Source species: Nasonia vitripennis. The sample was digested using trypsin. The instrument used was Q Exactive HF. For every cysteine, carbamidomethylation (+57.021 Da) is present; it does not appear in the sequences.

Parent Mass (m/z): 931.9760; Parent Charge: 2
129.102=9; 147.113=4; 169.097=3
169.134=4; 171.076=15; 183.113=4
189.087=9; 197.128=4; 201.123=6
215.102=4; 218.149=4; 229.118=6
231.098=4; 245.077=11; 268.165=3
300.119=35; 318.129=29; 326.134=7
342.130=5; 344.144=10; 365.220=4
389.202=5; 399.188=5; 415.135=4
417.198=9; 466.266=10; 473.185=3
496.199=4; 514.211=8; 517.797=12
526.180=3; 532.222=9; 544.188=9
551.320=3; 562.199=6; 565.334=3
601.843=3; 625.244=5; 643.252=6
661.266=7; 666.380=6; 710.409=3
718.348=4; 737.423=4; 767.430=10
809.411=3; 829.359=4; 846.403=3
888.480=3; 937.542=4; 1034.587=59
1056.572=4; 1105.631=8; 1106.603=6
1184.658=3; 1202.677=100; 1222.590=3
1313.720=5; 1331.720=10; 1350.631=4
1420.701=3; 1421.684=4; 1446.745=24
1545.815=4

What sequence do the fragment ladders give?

For precursor m/z 931.9760 and charge 2+: neutral mass 1861.937 Da.

y series, C-terminal residue first, counted from water plus a proton (19.018):
y1 147.113: +128.095 = K
y2 218.149: +71.036 = A
y3 365.220: +147.071 = F
y4 466.266: +101.046 = T
y5 565.334: +99.068 = V
y6 666.380: +101.046 = T
y7 767.430: +101.050 = T
y9 937.542: +170.112 = a gap that fits A + V, or G + L/I (order open)
y10 1034.587: +97.045 = P
y11 1105.631: +71.044 = A
y12 1202.677: +97.046 = P
y13 1331.720: +129.043 = E
y14 1446.745: +115.025 = D
y15 1545.815: +99.070 = V
MH+ - last y ion: 317.13 = a gap that fits M + W (order open)

b ions in order from the N-terminus, measured from a proton (1.007):
b2 189.087: +188.080 = a gap that fits G + M, or S + T (order open)
b3 318.129: +129.042 = E
b4 417.198: +99.069 = V
b5 532.222: +115.024 = D
b6 661.266: +129.044 = E
b8 829.359: +168.093 = a gap that fits A + P (order open)

What the steps support is <188.080>EVDEPAP<170.112>TTVTFAK; they leave the rest open.

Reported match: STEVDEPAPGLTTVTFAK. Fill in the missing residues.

ST accounts for the 188.080 gap (calc. 188.080).
GL accounts for the 170.112 gap (calc. 170.106).
The whole peptide comes to 1861.931 Da, against 1861.937 measured.

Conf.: 0.99
Peak assignments: y(1)-18 = 129.102 | y(1) = 147.113 | internal PA = 169.097 | b(2)-18 = 171.076 | b(2) = 189.087 | y(2)-17 = 201.123 | internal VD = 215.102 | y(2) = 218.149 | internal EV = 229.118 | internal TE = 231.098 | internal DE = 245.077 | internal PGL = 268.165 | b(3)-18 = 300.119 | b(3) = 318.129 | internal EVD-18 = 326.134 | internal DEP = 342.130 | internal EVD = 344.144 | y(3) = 365.220 | a(4) = 389.202 | b(4)-18 = 399.188 | b(4) = 417.198 | y(4) = 466.266 | internal EVDE = 473.185 | b(5)-18 = 514.211 | y(10)(2+) = 517.797 | b(5) = 532.222 | y(5) = 565.334 | y(12)(2+) = 601.843 | b(6)-18 = 643.252 | b(6) = 661.266 | y(6) = 666.380 | y(7) = 767.430 | b(8) = 829.359 | y(9) = 937.542 | y(10) = 1034.587 | y(11) = 1105.631 | y(12)-18 = 1184.658 | y(12) = 1202.677 | y(13)-18 = 1313.720 | y(13) = 1331.720 | y(14) = 1446.745 | y(15) = 1545.815